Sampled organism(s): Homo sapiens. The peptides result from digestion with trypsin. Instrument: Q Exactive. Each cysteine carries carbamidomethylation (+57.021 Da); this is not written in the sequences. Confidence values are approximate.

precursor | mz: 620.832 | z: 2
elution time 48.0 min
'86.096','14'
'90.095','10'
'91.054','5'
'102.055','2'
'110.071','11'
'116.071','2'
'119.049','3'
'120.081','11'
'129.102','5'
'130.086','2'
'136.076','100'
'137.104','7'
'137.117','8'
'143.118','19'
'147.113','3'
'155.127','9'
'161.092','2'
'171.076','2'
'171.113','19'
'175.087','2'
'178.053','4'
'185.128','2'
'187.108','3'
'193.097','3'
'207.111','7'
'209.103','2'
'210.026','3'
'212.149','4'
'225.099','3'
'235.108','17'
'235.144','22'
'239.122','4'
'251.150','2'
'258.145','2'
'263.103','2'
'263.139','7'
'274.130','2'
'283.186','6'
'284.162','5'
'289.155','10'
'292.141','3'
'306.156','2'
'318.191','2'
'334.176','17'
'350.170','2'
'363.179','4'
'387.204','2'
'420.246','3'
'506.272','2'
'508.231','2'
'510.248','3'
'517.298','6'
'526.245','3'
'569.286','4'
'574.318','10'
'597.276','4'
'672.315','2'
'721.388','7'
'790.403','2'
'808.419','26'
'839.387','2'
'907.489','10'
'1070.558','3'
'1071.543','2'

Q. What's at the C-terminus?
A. Lysine, symbol K.

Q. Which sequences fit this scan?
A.
- VAYVSFGPHAGK(+8.01) (very strong)

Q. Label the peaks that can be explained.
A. 110.071: immonium H, 120.081: immonium F, 136.076: immonium Y, 137.117: y1-H2O, 143.118: a2, 155.127: y1, 171.113: b2, 187.108: int(VS), 207.111: int(AY-CO), 209.103: int(HA), 212.149: y2, 235.108: int(AY), 235.144: int(YV-CO), 263.139: int(YV), 283.186: y3, 292.141: int(GPH), 306.156: int(PHA), 334.176: b3, 350.170: int(YVS), 363.179: int(GPHA), 420.246: y4, 517.298: y5, 574.318: y6, 721.388: y7, 790.403: y8-H2O, 808.419: y8, 907.489: y9, 1070.558: y10

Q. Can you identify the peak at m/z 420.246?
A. At m/z 420.246: y4, corresponding to the last 4 residues (HAGK), charge 1+.

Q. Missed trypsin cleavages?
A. None.

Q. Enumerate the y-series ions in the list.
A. y1, y2, y3, y4, y5, y6, y7, y8, y9 and y10.

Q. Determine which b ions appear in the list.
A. b2 and b3.